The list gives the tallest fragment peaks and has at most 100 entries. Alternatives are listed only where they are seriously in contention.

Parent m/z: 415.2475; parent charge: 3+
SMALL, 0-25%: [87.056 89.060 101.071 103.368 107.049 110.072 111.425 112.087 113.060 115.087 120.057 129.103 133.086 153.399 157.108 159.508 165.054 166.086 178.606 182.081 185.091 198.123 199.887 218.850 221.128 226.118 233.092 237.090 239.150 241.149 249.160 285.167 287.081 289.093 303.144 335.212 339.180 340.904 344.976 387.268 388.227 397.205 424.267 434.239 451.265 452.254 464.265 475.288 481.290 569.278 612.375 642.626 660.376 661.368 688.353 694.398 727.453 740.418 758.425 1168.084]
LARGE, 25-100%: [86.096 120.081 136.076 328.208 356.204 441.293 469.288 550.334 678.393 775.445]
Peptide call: RQALPQVRLY (confidence 0.99)
Matched intensity: 78%
Bond coverage: 8 of 9
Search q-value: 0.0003
Protein's organism: Homo sapiens
Order not shown by the fragments: R1-Q2
Marked peaks: b3 356.204 | y6 775.445 | immonium L/I 86.096 | b4 469.288 | y5 678.393 | y4 550.334 | a4 441.293 | a3 328.208 | immonium Y 136.076 | y6-NH3 758.425 | b2 285.167 | y6²⁺ 388.227 | y5-NH3 661.368 | y3 451.265 | int. PQ 226.118 | y1 182.081 | int. PQVR 481.290 | b8²⁺ 475.288 | b6 694.398 | immonium R-NH3 112.087 | int. PQ-CO 198.123 | b3²⁺ 178.606 | immonium Q 101.071 | y3-NH3 434.239 | b3-NH3 339.180

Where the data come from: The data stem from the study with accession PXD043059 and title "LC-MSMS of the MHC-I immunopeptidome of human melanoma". Organism: Homo sapiens. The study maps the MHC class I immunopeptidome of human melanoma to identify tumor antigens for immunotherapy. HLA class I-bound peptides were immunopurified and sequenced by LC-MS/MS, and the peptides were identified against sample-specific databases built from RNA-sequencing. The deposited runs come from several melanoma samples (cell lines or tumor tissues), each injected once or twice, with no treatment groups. Sample details: extract: MHC class I immunoprecipitated peptides. Protease digestion: not performed. Data were collected on orbitrap.